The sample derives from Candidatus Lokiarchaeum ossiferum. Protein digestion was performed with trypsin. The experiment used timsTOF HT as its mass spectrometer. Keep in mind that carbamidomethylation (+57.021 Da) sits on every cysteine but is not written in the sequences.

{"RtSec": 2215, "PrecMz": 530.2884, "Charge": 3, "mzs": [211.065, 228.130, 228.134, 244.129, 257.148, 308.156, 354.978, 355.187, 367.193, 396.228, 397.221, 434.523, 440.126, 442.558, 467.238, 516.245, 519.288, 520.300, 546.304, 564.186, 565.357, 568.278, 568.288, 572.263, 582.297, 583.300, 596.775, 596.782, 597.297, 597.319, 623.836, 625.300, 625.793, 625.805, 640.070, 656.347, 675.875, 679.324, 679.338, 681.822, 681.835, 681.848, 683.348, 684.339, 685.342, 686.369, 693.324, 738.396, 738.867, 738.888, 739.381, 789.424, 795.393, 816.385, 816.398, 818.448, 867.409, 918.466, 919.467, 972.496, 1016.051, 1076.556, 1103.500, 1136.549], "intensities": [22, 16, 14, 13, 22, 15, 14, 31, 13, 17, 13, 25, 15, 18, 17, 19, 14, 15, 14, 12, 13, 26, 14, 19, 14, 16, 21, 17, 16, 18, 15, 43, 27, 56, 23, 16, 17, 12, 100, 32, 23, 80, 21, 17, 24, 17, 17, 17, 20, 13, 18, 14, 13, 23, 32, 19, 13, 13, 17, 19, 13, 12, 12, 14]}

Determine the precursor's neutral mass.
(m/z − 1.00728) × 3 = 1587.843 Da.

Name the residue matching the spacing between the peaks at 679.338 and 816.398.
Taking the difference yields 137.060, in agreement with histidine (H), residue mass 137.059.

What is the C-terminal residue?
K = lysine.

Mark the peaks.
y(3) (367.193), y(6) (582.297), y(7) (679.338), y(8) (816.398), y(10) (972.496), y(11)++ (568.278), y(12)++ (596.782), y(13)++ (625.300), y(14)++ (681.848), y(15)++ (738.396), internal-IGG (228.134), y(13)++ 13C (625.805)

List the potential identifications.
IIIGGYGVHPGSAYGK (almost certain)

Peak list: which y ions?
y3, y6, y7, y8, y10, y11, y12, y13, y14 and y15.

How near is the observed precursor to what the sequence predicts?
Computed m/z 530.2876, giving +1.5 ppm error.